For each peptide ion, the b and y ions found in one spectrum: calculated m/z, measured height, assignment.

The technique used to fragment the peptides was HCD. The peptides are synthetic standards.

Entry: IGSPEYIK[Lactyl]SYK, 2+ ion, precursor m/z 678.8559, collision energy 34
• 710.4083,"6" (y5)
• 597.3243,"9" (y4)
• 484.2402,"2" (b5)
• 397.2082,"100" (y3)
• 355.1976,"5" (b4)
• 258.1448,"66" (b3)
• 171.1128,"11" (b2)
• 147.1128,"27" (y1)

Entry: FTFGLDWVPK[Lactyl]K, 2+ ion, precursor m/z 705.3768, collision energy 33
• 1161.6302,"5" (y9)
• 1014.5618,"9" (y8)
• 844.4564,"12" (y6)
• 729.4294,"7" (y5)
• 543.3501,"12" (y4)
• 444.2816,"100" (y3)
• 347.2289,"14" (y2)
• 249.1234,"19" (b2)
• 147.1128,"34" (y1)

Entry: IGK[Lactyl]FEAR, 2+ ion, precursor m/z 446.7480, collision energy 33
• 779.4046,"100" (y6)
• 722.3832,"19" (y5)
• 522.2671,"36" (y4)
• 390.2060,"1" (y6++)
• 375.1987,"10" (y3)
• 371.2289,"8" (b3)
• 361.6952,"5" (y5++)
• 246.1561,"21" (y2)
• 175.1190,"13" (y1)
• 171.1128,"5" (b2)

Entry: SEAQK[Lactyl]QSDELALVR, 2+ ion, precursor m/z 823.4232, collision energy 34
• 1429.7645,"7" (y12)
• 1358.7274,"9" (y11)
• 1230.6688,"74" (y10)
• 1030.5527,"100" (y9)
• 902.4942,"100" (y8)
• 815.4622,"60" (y7)
• 700.4352,"29" (y6)
• 616.2937,"13" (b5)
• 615.8381,"6" (y10++)
• 571.3926,"22" (y5)
• 458.3085,"20" (y4)
• 416.1776,"12" (b4)
• 387.2714,"21" (y3)
• 288.1190,"24" (b3)
• 274.1874,"16" (y2)
• 217.0819,"63" (b2)
• 175.1190,"47" (y1)

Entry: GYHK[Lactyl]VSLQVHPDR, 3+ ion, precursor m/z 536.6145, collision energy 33
• 1084.5786,"10" (b9)
• 1050.5691,"9" (y9)
• 985.5101,"17" (b8)
• 951.5007,"24" (y8)
• 864.4686,"12" (y7)
• 857.4516,"9" (b7)
• 751.3846,"19" (y6)
• 744.3675,"13" (b6)
• 717.3622,"1" (b12++)
• 694.3757,"9" (y11++)
• 657.3355,"14" (b5)
• 625.8462,"13" (y10++)
• 623.3260,"33" (y5)
• 611.3224,"2" (b10++)
• 558.2671,"17" (b4)
• 525.7881,"13" (y9++)
• 524.2576,"57" (y4)
• 493.2587,"4" (b8++)
• 476.2540,"12" (y8++)
• 432.7379,"5" (y7++)
• 429.2294,"2" (b7++)
• 387.1987,"100" (y3)
• 376.1959,"2" (y6++)
• 372.6874,"3" (b6++)
• 358.1510,"31" (b3)
• 290.1459,"3" (y2)
• 262.6324,"20" (y4++)
• 221.0921,"3" (b2)
• 194.1030,"2" (y3++)
• 175.1190,"38" (y1)

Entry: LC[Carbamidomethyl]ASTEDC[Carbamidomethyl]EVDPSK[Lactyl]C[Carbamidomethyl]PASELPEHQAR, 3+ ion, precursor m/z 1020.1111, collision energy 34
• 1234.6174,"94" (y11)
• 1137.5647,"10" (y10)
• 1066.5276,"29" (y9)
• 979.4955,"16" (y8)
• 850.4530,"22" (y7)
• 737.3689,"100" (y6)
• 617.8124,"15" (y11++)
• 511.2736,"18" (y4)
• 374.2146,"8" (y3)
• 369.1881,"7" (y6++)
• 246.1561,"6" (y2)
• 175.1190,"9" (y1)

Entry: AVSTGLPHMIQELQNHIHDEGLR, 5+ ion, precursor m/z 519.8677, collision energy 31
• 1588.7826,"1" (y13)
• 1218.5974,"2" (y10)
• 1090.5551,"4" (y18++)
• 1090.5388,"4" (y9)
• 1061.5286,"4" (b19++)
• 985.4867,"15" (y16++)
• 976.4959,"4" (y8)
• 916.9572,"46" (y15++)
• 894.4502,"1" (b9)
• 851.4370,"22" (y14++)
• 839.4370,"13" (y7)
• 810.4141,"6" (b15++)
• 809.0729,"6" (y21+++)
• 794.8950,"28" (y13++)
• 780.0622,"5" (y20+++)
• 763.4097,"1" (b8)
• 753.3927,"1" (b14++)
• 751.0356,"1" (b20+++)
• 746.3796,"30" (y19+++)
• 730.8657,"24" (y12++)
• 727.3725,"22" (y18+++)
• 726.3529,"37" (y6)
• 689.6778,"100" (y17+++)
• 689.3634,"1" (b13++)
• 666.3444,"25" (y11++)
• 657.3269,"39" (y16+++)
• 609.8024,"19" (y10++)
• 589.2940,"10" (y5)
• 545.7731,"16" (y9++)
• 530.2657,"7" (y13+++)
• 529.2980,"1" (b6)
• 488.7516,"20" (y8++)
• 474.2671,"28" (y4)
• 447.7287,"1" (b9++)
• 444.5653,"6" (y11+++)
• 420.2221,"2" (y7++)
• 382.2085,"4" (b8++)
• 364.1844,"11" (y9+++)
• 363.6801,"11" (y6++)
• 359.1925,"5" (b4)
• 345.2245,"8" (y3)
• 288.2030,"12" (y2)
• 258.1448,"5" (b3)
• 237.6372,"1" (y4++)
• 175.1190,"25" (y1)
• 171.1128,"98" (b2)